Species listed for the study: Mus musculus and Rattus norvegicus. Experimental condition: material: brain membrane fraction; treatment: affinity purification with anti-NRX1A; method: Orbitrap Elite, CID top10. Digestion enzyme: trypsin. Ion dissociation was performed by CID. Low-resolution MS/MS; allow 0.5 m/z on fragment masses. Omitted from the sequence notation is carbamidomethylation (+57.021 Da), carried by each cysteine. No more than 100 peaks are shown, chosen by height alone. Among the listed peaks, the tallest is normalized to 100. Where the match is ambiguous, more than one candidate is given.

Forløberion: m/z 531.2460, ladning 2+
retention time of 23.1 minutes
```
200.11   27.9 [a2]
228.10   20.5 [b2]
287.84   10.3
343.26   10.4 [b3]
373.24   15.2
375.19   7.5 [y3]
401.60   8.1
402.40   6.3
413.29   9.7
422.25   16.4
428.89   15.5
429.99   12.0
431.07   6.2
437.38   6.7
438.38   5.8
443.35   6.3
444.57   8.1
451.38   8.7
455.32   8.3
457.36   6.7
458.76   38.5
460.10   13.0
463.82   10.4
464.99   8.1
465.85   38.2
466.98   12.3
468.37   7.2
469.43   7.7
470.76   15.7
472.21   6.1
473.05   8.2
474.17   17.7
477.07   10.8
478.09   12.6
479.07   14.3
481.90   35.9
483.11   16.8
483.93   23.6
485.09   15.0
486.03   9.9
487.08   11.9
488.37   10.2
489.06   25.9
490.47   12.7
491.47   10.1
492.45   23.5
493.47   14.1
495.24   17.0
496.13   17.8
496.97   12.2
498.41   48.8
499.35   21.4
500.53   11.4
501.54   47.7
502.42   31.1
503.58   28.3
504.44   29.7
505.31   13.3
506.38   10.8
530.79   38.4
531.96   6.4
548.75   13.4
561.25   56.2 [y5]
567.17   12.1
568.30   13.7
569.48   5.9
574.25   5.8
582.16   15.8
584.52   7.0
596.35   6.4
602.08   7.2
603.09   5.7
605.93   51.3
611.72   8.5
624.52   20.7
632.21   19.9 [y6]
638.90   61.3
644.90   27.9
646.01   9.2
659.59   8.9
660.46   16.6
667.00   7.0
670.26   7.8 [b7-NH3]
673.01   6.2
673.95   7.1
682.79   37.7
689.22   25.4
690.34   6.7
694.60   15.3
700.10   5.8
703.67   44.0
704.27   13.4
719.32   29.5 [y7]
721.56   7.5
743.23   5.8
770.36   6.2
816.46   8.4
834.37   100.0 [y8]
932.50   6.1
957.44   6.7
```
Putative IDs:
* NLS[+27.9949]SAGEEAR (confidence 0.90)
Calculated monoisotopic mass: 1060.4785 Da
Mass error: -1.0 ppm
Share of listed intensity explained: 16%
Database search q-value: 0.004
Residues whose order the peaks leave open: N1-L2, G6-E7, E8-R10